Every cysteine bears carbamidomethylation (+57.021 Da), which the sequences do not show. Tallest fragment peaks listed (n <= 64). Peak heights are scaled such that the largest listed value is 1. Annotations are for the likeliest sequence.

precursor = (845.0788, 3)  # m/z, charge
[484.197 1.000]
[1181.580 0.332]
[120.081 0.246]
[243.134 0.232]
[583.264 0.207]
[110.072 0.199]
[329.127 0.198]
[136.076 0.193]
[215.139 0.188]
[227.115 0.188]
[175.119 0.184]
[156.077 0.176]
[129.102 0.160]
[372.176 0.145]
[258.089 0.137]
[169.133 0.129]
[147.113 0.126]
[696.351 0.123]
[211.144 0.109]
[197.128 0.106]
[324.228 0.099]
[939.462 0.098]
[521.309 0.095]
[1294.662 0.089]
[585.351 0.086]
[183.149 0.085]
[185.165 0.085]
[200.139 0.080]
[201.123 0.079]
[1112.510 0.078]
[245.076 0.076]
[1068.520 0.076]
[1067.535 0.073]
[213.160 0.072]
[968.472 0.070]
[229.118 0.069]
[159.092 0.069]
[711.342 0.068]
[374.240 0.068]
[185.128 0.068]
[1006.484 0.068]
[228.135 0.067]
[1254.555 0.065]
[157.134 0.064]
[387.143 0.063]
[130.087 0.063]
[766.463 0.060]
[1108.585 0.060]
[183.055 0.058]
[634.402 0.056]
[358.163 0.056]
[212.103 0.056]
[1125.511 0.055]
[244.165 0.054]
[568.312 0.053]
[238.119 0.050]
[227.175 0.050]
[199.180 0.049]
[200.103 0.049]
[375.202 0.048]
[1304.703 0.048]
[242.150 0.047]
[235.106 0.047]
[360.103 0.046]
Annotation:
- y(1)+ +H, 156.077
- y(2)+ +A, 227.115
- y(3)+ +C, 387.143
- y(4)+ +P, 484.197
- y(5)+ +V, 583.264
- y(6)+ +I, 696.351
- b(2)+ +IE, 243.134
- b(3)+ +E, 372.176
- b(8)+, 968.472
- b(9)+ +V, 1067.535
- b(10)+ +N, 1181.580
- b(11)+ +L, 1294.662
- a(2)+, 215.139
- internal LA-CO, 157.134
- internal VP-CO, 169.133
- internal LA, 185.128
- internal IV-CO, 185.165
- internal VP, 197.128
- internal II-CO, 199.180
- internal NL-CO, 200.139
- internal EV-CO, 201.123
- internal IV, 213.160
- internal II, 227.175
- internal NL, 228.135
- internal EV, 229.118
- internal DE, 245.076
- internal PC, 258.089
- internal PCA, 329.127
- internal EEV, 358.163
- internal DDE, 360.103
- internal PRDEVN, 711.342
- immonium H, 110.072
Best hit: IEEVPRDEVNLADDEIIVPCAH
Certainty: 99%
Chemical formula: C108H173N29O39S
Monoisotopic mass: 2532.2166 Da
Error: -0.8 ppm
Intensity explained: 63%
Bond coverage: 12 of 21
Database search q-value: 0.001
Protein match: Ubiquitin carboxyl-terminal hydrolase 7 (LOC126912510, A0A9R0F3U9)
Species: Spodoptera frugiperda
Measured neutral mass: 2532.215 Da
Specificity: one end was not made by the enzyme

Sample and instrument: Species in the dataset: Spodoptera frugiperda and Trichoplusia ni. Recorded for this sample: strain: Sf21; material: cells; extract: tryptic peptides, high pH reversed-phase prefractionated; method: MaxQuant Andromeda peak list, HCD FTMS. The digest was prepared with trypsin. Charge deconvolution was applied to those fragments whose charge was readable.